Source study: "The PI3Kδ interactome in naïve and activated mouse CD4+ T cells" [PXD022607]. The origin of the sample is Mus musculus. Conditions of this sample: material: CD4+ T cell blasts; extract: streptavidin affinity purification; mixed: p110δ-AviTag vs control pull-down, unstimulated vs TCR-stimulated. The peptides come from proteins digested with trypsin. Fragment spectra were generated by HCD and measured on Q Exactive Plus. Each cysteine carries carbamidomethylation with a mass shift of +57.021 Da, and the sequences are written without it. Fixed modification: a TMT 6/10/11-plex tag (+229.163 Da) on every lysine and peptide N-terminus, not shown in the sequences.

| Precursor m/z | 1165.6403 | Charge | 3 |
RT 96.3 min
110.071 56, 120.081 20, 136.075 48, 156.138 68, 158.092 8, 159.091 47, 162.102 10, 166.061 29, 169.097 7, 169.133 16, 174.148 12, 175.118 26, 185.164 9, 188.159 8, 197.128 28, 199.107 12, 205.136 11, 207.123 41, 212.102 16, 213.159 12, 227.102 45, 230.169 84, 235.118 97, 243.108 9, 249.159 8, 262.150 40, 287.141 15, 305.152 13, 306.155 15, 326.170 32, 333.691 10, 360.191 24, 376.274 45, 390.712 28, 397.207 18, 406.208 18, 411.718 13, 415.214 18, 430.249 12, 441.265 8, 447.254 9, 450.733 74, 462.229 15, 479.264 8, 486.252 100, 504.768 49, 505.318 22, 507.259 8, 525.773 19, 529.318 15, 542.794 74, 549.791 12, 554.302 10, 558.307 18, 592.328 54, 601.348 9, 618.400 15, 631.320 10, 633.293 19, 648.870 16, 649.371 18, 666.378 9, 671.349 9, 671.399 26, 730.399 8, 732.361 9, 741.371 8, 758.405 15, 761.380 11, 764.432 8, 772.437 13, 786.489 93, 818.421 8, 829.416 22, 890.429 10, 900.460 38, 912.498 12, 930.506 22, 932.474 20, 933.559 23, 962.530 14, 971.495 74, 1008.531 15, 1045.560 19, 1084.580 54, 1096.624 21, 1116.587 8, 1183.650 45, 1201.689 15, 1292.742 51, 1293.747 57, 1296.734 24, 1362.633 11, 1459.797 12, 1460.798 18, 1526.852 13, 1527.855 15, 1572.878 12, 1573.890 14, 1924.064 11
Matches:
1. PNTESAAALVIYLPEVAPHPVYFPALEK, firm
Monoisotopic mass: 3493.9267 Da
Share of listed intensity explained: 41%
Bond coverage: 18 of 27
Neutral mass: 3493.899 Da
Cleavage: one end was not made by the enzyme
Order not shown by the fragments: P1-N2, T3-E4, S5-A6, P14-A17, P18-H19, P20-V21, P24-A25
Fragment assignments: {"imm. H": 110.07, "imm. F": 120.08, "imm. Y": 136.08, "whole tag": 230.17, "int APH": 306.16, "int PEV": 326.17, "int PVY": 360.19, "y1": 376.27, "int PEVA": 397.21, "b2": 441.27, "y2": 505.32, "int PVYF": 507.26, "y3": 618.40, "int PEVAPH": 631.32, "b4": 671.35, "int PHPVYF": 741.37, "y5": 786.49, "b6": 829.42, "b7": 900.46, "y6": 933.56, "b8": 971.50, "b9": 1084.58, "y7": 1096.62, "b10": 1183.65, "y9": 1292.74, "y9 13C": 1293.75, "b11": 1296.73, "b12": 1459.80, "b12 13C": 1460.80, "y11": 1526.85, "y11 13C": 1527.86, "b13": 1572.88, "b13 13C": 1573.89}